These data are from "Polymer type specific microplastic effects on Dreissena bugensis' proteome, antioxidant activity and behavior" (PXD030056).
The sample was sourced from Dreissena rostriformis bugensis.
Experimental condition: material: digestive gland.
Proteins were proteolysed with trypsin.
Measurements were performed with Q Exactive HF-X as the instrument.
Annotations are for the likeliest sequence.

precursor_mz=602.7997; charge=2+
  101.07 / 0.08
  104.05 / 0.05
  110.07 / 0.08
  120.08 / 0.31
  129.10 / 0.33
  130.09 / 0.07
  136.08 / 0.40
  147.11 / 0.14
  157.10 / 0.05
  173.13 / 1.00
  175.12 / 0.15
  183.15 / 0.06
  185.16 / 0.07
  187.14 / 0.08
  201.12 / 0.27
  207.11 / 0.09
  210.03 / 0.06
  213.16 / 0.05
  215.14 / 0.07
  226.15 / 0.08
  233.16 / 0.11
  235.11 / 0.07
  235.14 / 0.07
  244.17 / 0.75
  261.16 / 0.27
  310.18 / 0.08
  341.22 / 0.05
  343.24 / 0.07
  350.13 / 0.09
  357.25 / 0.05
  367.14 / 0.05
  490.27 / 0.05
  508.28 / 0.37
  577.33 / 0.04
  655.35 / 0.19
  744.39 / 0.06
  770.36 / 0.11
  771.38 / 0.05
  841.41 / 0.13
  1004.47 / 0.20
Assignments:
- y(1) +K, 147.11
- y(2) +Y, 310.18
- y(4) +PT, 508.28
- y(5) +F, 655.35
- y(6) +D, 770.36
- y(7) +A, 841.41
- y(8) +Y, 1004.47
- b(2) +TV, 201.12
- y(1)-H2O, 129.10
- y(1)-NH3, 130.09
- y(4)-H2O, 490.27
- a(2), 173.13
- int. YA-CO, 207.11
- int. YA, 235.11
- int. YAD, 350.13
- imm(F), 120.08
- imm(Y), 136.08
Shortlist:
  TVYADFPTYK (prob. 0.99)
Calculated mass: 1203.5812 Da | Matched intensity: 61% | Stretches of unproven order: T1-V2, P7-T8